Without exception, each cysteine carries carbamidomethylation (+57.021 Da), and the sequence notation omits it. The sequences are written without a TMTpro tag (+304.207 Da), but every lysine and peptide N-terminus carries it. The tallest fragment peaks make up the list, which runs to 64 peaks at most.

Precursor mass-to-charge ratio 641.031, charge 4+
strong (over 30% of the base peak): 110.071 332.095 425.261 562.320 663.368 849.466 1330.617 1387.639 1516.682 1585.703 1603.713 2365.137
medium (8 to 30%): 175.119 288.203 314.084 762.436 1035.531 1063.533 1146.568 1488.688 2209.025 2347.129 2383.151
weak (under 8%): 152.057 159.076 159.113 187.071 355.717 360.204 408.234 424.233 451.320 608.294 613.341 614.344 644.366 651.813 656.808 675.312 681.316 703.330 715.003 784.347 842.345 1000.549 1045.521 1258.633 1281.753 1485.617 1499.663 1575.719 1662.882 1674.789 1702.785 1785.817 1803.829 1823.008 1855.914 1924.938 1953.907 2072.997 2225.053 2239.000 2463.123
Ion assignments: 175.119 -> y1 +R, 288.203 -> y2 +I, 425.261 -> y3 +H, 562.320 -> y4 +H, 663.368 -> y5 +T, 762.436 -> y6 +V, 849.466 -> y7 +S, 1035.531 -> y9 +GE, 360.204 -> b3 2+ +REE, 424.233 -> b4 2+ +Q, 1063.533 -> b6 +TD, 408.234 -> y3-NH3, 1045.521 -> b6-H2O, 1146.568 -> b7-H3PO4, 1485.617 -> b10-H3PO4, 110.071 -> immonium H
First choice: REEQTDT(ph)S(ph)DGESVTHHIR
Estimated probability: 95%
Modifications: phosphorylation on T7 and phosphorylation on S8
Share of listed intensity explained: 38%
Cleavages seen: 11 of 17
Taxon: Rattus norvegicus
Order not shown by the fragments: R1-E3, T5-D6, T7-D9, G10-E11

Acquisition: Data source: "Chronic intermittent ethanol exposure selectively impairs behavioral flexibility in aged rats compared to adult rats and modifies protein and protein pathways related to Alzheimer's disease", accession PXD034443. Source organism: Rattus norvegicus. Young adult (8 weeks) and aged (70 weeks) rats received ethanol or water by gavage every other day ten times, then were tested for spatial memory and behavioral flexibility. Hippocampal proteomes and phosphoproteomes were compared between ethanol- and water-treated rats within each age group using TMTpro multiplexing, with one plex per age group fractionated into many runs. The sample: material: hippocampus; time: aged (70 weeks old at start); extract: phosphopeptide enrichment; tmt mix: ethanol gavage and water gavage rats; fraction: 11. Digestion: trypsin. The measurements were made on Q Exactive HF.